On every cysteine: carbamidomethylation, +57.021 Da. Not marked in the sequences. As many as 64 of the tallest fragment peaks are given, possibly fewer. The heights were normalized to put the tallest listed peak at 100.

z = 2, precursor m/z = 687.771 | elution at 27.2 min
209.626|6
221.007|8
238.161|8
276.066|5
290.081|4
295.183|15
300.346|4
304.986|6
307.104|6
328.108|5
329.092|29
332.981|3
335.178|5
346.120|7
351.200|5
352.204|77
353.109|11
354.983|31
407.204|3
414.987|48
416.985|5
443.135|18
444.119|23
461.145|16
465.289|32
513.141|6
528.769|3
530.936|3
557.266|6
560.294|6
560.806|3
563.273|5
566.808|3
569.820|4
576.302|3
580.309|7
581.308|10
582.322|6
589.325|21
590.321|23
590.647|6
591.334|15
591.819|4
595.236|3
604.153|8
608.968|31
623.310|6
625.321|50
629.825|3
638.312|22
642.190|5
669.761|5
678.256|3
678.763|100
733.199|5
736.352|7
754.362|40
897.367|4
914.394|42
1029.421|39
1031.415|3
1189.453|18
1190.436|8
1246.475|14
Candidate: QGCDCECLGGGR[Label:13C(6)] 99%
Calculated mass: 1373.5218 Da
Intensity explained: 62%
Bond coverage: 10 of 11
Protein match: 14 kDa phosphohistidine phosphatase (PHPT1, Q9NRX4)
Species: Homo sapiens
Measured neutral mass: 1373.527 Da
Peak labels:
m/z 238.161: y2
m/z 295.183: y3
m/z 352.204: y4
m/z 465.289: y5
m/z 625.321: y6
m/z 754.362: y7
m/z 914.394: y8
m/z 1029.421: y9
m/z 1189.453: y10
m/z 595.236: y10^2+
m/z 1246.475: y11
m/z 346.120: b3
m/z 461.145: b4
m/z 335.178: y4-NH3
m/z 736.352: y7-H2O
m/z 897.367: y8-NH3
m/z 328.108: b3-H2O
m/z 329.092: b3-NH3
m/z 443.135: b4-H2O
m/z 444.119: b4-NH3
m/z 604.153: b5-NH3
m/z 733.199: b6-NH3
m/z 678.763: precursor-H2O^2+
m/z 276.066: internal CD
m/z 290.081: internal CE

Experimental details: Species: Homo sapiens. Conditions of this sample: strain: Jurkat (CD22BBz CAR clone) co-incubated with NALM6; material: cells; time: 15 min co-incubation; extract: phosphopeptides (TiO2 and Fe-NTA enrichment); fraction: high pH fraction 11. Proteolysis was carried out with trypsin. Precursors were fragmented using HCD; instrument: Q Exactive HF-X.